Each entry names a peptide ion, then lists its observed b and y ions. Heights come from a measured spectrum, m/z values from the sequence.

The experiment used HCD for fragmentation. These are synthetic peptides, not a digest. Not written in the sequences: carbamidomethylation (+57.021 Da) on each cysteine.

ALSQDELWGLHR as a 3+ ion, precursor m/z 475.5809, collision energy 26
175.119 50 y1
185.128 150 b2
241.645 10 y4++
272.160 20 b3
312.178 60 y2
334.685 40 y5++
391.227 20 y6++
425.262 30 y3
455.748 20 y7++
482.283 250 y4
513.262 90 y8++
577.291 60 y9++
620.807 999 y10++
668.363 200 y5
677.349 60 y11++
781.447 60 y6
910.489 40 y7
1025.516 110 y8

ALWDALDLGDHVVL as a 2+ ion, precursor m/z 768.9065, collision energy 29
132.102 210 y1
185.128 969 b2
231.170 360 y2
467.298 390 y4
486.235 559 b4
557.272 500 b5
582.325 130 y5
604.291 150 b11++
639.346 460 y6
670.356 130 b6
676.846 110 y12++
752.430 529 y7
785.383 170 b7
867.457 899 y8
898.467 60 b8
980.541 669 y9
1051.578 749 y10
1166.605 999 y11
1207.574 160 b11
1306.643 180 b12
1352.684 460 y12
1405.711 60 b13

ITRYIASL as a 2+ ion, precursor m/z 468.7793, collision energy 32
132.102 759 y1
215.139 50 b2
219.134 869 y2
290.171 40 y3
371.240 180 b3
534.303 290 b4
647.388 529 b5
718.425 999 b6
722.420 140 y6
805.457 659 b7
823.467 380 y7